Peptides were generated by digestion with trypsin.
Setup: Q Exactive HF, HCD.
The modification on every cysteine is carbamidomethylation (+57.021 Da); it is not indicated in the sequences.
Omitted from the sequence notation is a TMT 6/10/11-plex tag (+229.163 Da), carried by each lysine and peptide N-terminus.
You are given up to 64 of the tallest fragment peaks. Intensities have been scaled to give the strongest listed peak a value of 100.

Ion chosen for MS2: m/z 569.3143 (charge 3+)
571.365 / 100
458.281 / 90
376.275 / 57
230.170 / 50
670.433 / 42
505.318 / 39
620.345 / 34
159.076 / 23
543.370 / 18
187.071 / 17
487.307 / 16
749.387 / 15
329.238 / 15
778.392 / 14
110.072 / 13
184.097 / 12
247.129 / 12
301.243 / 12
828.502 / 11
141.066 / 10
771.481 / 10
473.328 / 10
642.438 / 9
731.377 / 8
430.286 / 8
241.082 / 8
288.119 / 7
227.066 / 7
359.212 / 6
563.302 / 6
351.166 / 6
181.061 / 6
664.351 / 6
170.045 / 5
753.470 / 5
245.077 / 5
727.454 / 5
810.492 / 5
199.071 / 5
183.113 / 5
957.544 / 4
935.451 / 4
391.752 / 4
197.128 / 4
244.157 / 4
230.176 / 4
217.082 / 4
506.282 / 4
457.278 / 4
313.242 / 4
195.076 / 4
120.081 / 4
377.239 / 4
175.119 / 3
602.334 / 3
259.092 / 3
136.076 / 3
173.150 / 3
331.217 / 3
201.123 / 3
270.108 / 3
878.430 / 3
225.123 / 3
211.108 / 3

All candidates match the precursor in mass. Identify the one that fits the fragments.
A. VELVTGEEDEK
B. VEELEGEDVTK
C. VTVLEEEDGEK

A
Ion matches (b and y): 13 for A, 3 for B and 7 for C.

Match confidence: 0.99
Fragment annotation: TG-H2O internal = 141.07, TG internal = 159.08, VT-H2O internal = 183.11, GE internal = 187.07, VT internal = 201.12, ED-CO internal = 217.08, ED-H2O internal = 227.07, whole tag = 230.17, EE-H2O internal = 241.08, y2-H2O++ = 244.16, ED internal = 245.08, EE internal = 259.09, TGE-H2O internal = 270.11, TGE internal = 288.12, a1 = 301.24, b1 = 329.24, y1 = 376.28, a2 = 430.29, b2 = 458.28, y2-H2O = 487.31, y2 = 505.32, a3 = 543.37, b3 = 571.37, y3-H2O = 602.33, y3 = 620.35, a4 = 642.44, b4 = 670.43, y4-H2O = 731.38, y4 = 749.39, b5-H2O = 753.47, b5 = 771.48, b6-H2O = 810.49, b6 = 828.50, y5 = 878.43, y6 = 935.45, b7 = 957.54